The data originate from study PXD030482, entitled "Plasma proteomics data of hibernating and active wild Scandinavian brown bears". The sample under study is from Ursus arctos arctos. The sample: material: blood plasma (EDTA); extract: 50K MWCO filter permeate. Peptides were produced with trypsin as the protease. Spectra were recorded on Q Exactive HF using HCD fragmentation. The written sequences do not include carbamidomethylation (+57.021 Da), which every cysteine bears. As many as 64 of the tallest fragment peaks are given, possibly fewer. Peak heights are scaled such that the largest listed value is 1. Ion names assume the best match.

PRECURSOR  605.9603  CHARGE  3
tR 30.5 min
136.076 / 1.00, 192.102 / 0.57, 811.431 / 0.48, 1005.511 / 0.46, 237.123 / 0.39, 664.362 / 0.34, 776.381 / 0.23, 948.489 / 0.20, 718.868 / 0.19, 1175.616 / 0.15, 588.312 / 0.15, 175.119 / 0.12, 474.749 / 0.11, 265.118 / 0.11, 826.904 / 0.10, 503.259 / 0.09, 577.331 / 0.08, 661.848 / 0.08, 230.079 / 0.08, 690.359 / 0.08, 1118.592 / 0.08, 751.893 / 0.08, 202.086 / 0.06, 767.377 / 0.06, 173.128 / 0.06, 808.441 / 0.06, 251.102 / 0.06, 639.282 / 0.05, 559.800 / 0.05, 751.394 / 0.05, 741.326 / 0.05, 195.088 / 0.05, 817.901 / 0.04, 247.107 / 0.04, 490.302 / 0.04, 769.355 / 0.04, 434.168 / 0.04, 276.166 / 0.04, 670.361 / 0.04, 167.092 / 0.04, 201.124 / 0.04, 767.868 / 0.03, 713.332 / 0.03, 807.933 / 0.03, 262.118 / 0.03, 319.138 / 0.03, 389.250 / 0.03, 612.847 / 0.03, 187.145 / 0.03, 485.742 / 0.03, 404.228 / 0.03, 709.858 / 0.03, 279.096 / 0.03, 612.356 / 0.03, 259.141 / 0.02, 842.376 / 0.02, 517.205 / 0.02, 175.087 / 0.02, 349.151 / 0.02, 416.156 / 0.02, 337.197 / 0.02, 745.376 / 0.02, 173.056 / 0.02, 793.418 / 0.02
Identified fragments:
- y1 +R, 175.119
- y2 +T, 276.166
- y3 +L, 389.250
- y4 +T, 490.302
- y5 +S, 577.331
- y6 +S, 664.362
- y7 +F, 811.431
- y8 +H, 948.489
- y8^2+, 474.749
- y9 +G, 1005.511
- y9^2+, 503.259
- y10 +L, 1118.592
- y10^2+, 559.800
- y11 +G, 1175.616
- y11^2+, 588.312
- y12^2+ +F, 661.848
- y13^2+ +G, 690.359
- y14^2+ +G, 718.868
- y15^2+ +D, 776.381
- y16^2+ +T, 826.904
- b2 +YT, 265.118
- y2-17, 259.141
- y7-18, 793.418
- y14-18^2+, 709.858
- y15-18^2+, 767.377
- y15-17^2+, 767.868
- y16-18^2+, 817.901
- b2-18, 247.107
- a2, 237.123
- internal GH-28, 167.092
- internal DG, 173.056
- internal GH, 195.088
- internal DGG, 230.079
- internal GGF, 262.118
- internal GGFG, 319.138
- immonium Y, 136.076
Candidate: YTDGGFGLGHFSSTLTR
Match confidence: almost certain
Next best: none
Chemical formula: C81H118N22O26
Mass error: +0.2 ppm
Share of listed intensity explained: 76%
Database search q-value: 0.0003
Observed mass: 1814.859 Da